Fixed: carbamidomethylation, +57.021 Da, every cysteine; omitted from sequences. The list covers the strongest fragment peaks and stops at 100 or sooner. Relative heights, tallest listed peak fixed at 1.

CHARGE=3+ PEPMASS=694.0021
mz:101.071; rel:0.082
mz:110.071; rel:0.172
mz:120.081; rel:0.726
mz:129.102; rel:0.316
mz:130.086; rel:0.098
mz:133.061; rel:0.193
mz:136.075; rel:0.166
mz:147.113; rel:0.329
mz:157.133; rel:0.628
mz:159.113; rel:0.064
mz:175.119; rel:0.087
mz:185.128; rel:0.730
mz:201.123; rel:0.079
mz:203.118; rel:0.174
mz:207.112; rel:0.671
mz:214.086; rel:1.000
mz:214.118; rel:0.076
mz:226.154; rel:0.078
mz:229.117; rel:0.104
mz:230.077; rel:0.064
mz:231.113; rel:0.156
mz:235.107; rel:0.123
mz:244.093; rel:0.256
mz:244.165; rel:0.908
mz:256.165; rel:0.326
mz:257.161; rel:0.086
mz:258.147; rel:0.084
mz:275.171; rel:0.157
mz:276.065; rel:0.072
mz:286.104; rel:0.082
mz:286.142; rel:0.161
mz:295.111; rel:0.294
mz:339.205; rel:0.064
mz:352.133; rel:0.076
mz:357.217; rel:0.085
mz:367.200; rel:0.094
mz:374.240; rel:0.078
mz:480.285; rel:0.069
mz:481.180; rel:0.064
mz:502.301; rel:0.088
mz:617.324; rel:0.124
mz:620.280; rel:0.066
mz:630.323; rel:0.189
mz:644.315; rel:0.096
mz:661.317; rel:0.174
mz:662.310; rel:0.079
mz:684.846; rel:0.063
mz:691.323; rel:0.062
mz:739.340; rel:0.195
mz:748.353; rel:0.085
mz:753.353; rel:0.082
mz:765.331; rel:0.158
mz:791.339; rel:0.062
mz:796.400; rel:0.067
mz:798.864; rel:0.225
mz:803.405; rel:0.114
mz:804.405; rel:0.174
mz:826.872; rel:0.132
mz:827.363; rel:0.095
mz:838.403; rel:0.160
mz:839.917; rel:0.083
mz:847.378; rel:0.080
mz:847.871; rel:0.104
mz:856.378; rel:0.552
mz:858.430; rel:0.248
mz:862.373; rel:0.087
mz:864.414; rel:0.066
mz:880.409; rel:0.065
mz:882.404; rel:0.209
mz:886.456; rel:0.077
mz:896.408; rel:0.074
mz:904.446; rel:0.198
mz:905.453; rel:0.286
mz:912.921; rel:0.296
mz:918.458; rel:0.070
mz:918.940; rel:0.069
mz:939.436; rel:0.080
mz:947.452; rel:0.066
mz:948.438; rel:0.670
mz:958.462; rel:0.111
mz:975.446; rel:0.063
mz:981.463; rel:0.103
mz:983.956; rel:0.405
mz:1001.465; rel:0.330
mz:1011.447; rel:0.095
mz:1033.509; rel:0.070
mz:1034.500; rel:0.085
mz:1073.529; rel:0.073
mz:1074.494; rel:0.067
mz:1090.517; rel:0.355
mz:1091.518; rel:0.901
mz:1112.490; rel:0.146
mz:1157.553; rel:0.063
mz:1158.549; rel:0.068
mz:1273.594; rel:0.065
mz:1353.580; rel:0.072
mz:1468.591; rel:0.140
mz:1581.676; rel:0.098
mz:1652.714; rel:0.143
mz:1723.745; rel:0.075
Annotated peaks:
| m/z | ion |
|---|---|
| 244.165 | y2 |
| 185.128 | b2 |
| 120.081 | Imm-F |
| 948.438 | y16²⁺ |
| 157.133 | a2 |
| 856.378 | y14²⁺ |
| 983.956 | y17²⁺ |
| 147.113 | y1 |
| 256.165 | b3 |
| 129.102 | y1-H2O |
| 912.921 | y15²⁺ |
| 798.864 | y13²⁺ |
| 739.340 | y12-H2O²⁺ |
| 110.071 | Imm-H |
| 847.871 | y14-NH3²⁺ |
| 130.086 | y1-NH3 |
| 258.147 | y4²⁺ |
| 847.378 | y14-H2O²⁺ |
| 939.436 | y16-H2O²⁺ |
| 226.154 | y2-H2O |
| 886.456 | y7 |
| 975.446 | y17-NH3²⁺ |
| 691.323 | y11²⁺ |
Potential peptides: {"IAALDTNTSCFFSHRDPK": "secure, 99%"}
Modifications: only the fixed ones
Chemical formula: C90H138N26O29S
Precursor mass error: +0.0 ppm
Matched intensity: 39%
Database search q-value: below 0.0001
Neutral mass: 2078.984 Da
Probable second peptide in the scan: FM(ox)GETWDQVQK (2+, m/z 692.81): y2 275.171, b2 295.111, b3 352.133, y3 374.240, y4 502.301, y5 617.324, y6 803.405, y7 904.446, y9 1090.517

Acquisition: The proteins were cleaved with trypsin. Precursors were fragmented using HCD; instrument: Orbitrap Exploris 480.